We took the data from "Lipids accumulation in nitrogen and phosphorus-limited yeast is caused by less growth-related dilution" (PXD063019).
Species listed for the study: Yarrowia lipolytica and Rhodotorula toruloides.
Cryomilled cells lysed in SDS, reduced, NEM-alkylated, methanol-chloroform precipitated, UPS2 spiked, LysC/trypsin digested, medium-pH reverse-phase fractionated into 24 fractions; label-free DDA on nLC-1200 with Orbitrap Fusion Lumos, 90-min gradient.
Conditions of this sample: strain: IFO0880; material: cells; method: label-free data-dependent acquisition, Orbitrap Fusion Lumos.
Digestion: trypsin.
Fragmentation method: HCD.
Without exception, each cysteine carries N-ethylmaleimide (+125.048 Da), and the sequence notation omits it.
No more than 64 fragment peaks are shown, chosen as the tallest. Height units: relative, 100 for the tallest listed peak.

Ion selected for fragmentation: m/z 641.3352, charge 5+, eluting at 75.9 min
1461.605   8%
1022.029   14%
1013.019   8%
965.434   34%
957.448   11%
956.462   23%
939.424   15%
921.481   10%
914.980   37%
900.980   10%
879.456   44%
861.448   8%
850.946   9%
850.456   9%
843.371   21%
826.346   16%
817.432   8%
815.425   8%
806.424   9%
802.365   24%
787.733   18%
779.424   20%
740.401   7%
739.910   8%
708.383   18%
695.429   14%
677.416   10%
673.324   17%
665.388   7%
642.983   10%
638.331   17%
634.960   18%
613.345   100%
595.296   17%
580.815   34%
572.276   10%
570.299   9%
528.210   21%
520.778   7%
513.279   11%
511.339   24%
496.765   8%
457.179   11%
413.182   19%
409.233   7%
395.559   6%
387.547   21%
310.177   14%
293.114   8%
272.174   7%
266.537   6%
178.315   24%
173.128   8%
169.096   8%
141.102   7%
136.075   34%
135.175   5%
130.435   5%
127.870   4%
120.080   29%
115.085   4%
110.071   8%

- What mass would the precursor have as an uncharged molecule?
  With 1.00728 as the proton mass, (m/z − 1.00728) × 5 = 3201.640 Da.

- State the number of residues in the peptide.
  Residues: 32.

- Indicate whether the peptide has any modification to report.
  No reportable modification.

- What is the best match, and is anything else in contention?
  LRAVAPSFSSFLHESAGAVDPAAAAAIADHPR
Estimated probability: 99%

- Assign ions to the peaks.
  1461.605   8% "unassigned"
1022.029   14% "b20²⁺"
1013.019   8% "b20-H2O²⁺"
965.434   34% "unassigned"
957.448   11% "unassigned"
956.462   23% "unassigned"
939.424   15% "unassigned"
921.481   10% "y9"
914.980   37% "b18²⁺"
900.980   10% "unassigned"
879.456   44% "b17²⁺"
861.448   8% "unassigned"
850.946   9% "b16²⁺"
850.456   9% "y8"
843.371   21% "unassigned"
826.346   16% "unassigned"
817.432   8% "unassigned"
815.425   8% "b15²⁺"
806.424   9% "b15-H2O²⁺"
802.365   24% "unassigned"
787.733   18% "y24³⁺"
779.424   20% "y7"
740.401   7% "unassigned"
739.910   8% "unassigned"
708.383   18% "y6"
695.429   14% "b7"
677.416   10% "b7-H2O"
673.324   17% "unassigned"
665.388   7% "unassigned"
642.983   10% "y20³⁺"
638.331   17% "y13²⁺"
634.960   18% "unassigned"
613.345   100% "unassigned"
595.296   17% "y5"
580.815   34% "y12²⁺"
572.276   10% "unassigned"
570.299   9% "unassigned"
528.210   21% "unassigned"
520.778   7% "unassigned"
513.279   11% "unassigned"
511.339   24% "b5"
496.765   8% "y10²⁺"
457.179   11% "unassigned"
413.182   19% "unassigned"
409.233   7% "y3"
395.559   6% "unassigned"
387.547   21% "y12³⁺"
310.177   14% "unassigned"
293.114   8% "unassigned"
272.174   7% "y2"
266.537   6% "unassigned"
178.315   24% "unassigned"
173.128   8% "unassigned"
169.096   8% "internal AP"
141.102   7% "internal AP-CO"
136.075   34% "unassigned"
135.175   5% "unassigned"
130.435   5% "unassigned"
127.870   4% "unassigned"
120.080   29% "imm(F)"
115.085   4% "unassigned"
110.071   8% "imm(H)"

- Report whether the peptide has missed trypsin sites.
  1, located after R2.